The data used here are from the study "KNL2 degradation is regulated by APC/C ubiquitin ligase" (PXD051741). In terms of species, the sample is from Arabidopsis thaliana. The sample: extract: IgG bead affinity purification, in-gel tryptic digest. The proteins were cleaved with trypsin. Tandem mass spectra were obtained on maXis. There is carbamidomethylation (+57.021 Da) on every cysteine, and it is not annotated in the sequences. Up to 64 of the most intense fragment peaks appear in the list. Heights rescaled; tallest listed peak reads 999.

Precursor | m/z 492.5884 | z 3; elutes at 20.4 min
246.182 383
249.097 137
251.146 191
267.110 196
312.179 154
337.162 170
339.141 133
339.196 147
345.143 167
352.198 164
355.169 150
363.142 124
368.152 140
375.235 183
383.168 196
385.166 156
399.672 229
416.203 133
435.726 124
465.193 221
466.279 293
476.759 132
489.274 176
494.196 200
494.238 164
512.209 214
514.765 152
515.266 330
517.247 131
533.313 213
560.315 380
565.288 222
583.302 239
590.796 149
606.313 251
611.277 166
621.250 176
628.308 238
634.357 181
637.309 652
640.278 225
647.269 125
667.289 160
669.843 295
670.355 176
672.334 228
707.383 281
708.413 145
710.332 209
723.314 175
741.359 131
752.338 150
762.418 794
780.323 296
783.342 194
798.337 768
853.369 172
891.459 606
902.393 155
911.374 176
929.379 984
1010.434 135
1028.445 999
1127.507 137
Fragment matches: y5+ at 560.315; y11++ at 669.843; y6+ at 707.383; b5+ at 606.313; y3+ at 375.235; y4+ at 489.274; b8++ at 494.238; b6-NH3+ at 752.338; y7++ at 435.726
Top candidate: HSRPQYFANSLR
Confidence in the match: highly likely
Mods: none
Calculated mass: 1474.7429 Da
Precursor mass error: +0.3 ppm
Bonds covered: 6 of 11
Taxon: Arabidopsis thaliana
Precursor neutral mass: 1474.743 Da